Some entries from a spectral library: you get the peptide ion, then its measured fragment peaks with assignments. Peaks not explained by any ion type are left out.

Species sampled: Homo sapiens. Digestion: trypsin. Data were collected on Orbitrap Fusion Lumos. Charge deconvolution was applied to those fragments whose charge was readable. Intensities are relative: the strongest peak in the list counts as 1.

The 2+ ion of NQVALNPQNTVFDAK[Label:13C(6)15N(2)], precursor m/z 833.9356
1424.760,0.225 [y13+]
1325.696,0.489 [y12+]
1254.659,0.246 [y11+]
1141.573,0.507 [y10+]
1124.542,0.041 [y10-NH3+]
1027.531,1.000 [y9+]
1010.506,0.037 [y9-NH3+]
688.378,0.024 [y6+]
640.341,0.050 [b6+]
623.313,0.026 [b6-NH3+]
587.328,0.019 [y5+]
526.299,0.082 [b5+]
509.274,0.019 [b5-NH3+]
498.305,0.017 [a5+]
488.260,0.064 [y4+]
413.215,0.186 [b4+]
396.188,0.073 [b4-NH3+]
342.177,0.310 [b3+]
341.192,0.021 [y3+]
325.152,0.041 [b3-NH3+]
243.109,0.354 [b2+]
226.164,0.034 [y2+]
226.082,0.066 [b2-NH3+]
185.127,0.021 [int(AL)]
171.113,0.020 [int(VA)]
155.127,0.020 [y1+]
How sure: 0.99

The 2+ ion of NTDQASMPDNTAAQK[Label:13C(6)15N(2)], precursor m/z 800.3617
1384.626,0.098 [y13+]
1269.600,0.077 [y12+]
1252.575,0.073 [y12-NH3+]
1141.541,0.328 [y11+]
1123.523,0.028 [y11-H2O+]
1070.503,0.547 [y10+]
1052.489,0.014 [y10-H2O+]
983.471,0.254 [y9+]
852.431,1.000 [y8+]
835.406,0.039 [y8-NH3+]
834.421,0.015 [y8-H2O+]
791.851,0.015 [precursor-NH3++]
755.379,0.013 [y7+]
748.292,0.020 [b7+]
730.278,0.072 [b7-H2O+]
640.351,0.056 [y6+]
617.253,0.045 [b6+]
599.240,0.080 [b6-H2O+]
530.221,0.098 [b5+]
526.308,0.027 [y5+]
513.196,0.040 [b5-NH3+]
512.211,0.028 [b5-H2O+]
502.224,0.010 [a5+]
459.184,0.069 [b4+]
442.157,0.013 [b4-NH3+]
441.173,0.020 [b4-H2O+]
425.260,0.039 [y4+]
354.223,0.048 [y3+]
345.141,0.019 [int(TDQ)]
331.125,0.031 [b3+]
327.130,0.015 [int(PDN)]
315.130,0.022 [int(DQA)]
313.114,0.013 [b3-H2O+]
283.186,0.031 [y2+]
244.093,0.027 [int(DQ)]
216.098,0.123 [b2+]
200.103,0.018 [int(QA)]
199.071,0.017 [b2-NH3+]
198.087,0.023 [b2-H2O+]
188.103,0.040 [a2+]
155.127,0.022 [y1+]
How sure: 0.99

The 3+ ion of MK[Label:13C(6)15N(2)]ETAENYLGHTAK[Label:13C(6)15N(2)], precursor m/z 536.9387
1608.800,1.000 [precursor+]
1477.762,0.688 [y13+]
1459.741,0.226 [y13-H2O+]
1341.654,0.512 [y12+]
1323.639,0.433 [y12-H2O+]
1212.609,0.174 [y11+]
1111.562,0.156 [y10+]
1040.524,0.096 [y9+]
1022.514,0.052 [y9-H2O+]
975.433,0.372 [b8+]
947.438,0.194 [a8+]
911.482,0.273 [y8+]
812.369,0.501 [b7+]
797.440,0.287 [y7+]
795.346,0.120 [b7-NH3+]
698.327,0.121 [b6+]
634.376,0.822 [y6+]
616.366,0.052 [y6-H2O+]
569.285,0.050 [b5+]
521.293,0.946 [y5+]
503.282,0.087 [y5-H2O+]
464.271,0.097 [y4+]
399.224,0.058 [y7++]
397.200,0.079 [b3+]
327.212,0.133 [y3+]
296.135,0.047 [int(GHT)]
268.157,0.126 [b2+]
226.164,0.054 [y2+]
155.127,0.068 [y1+]
137.117,0.640 [y1-H2O+]
136.076,0.478 [imm(Y)]
How sure: 0.99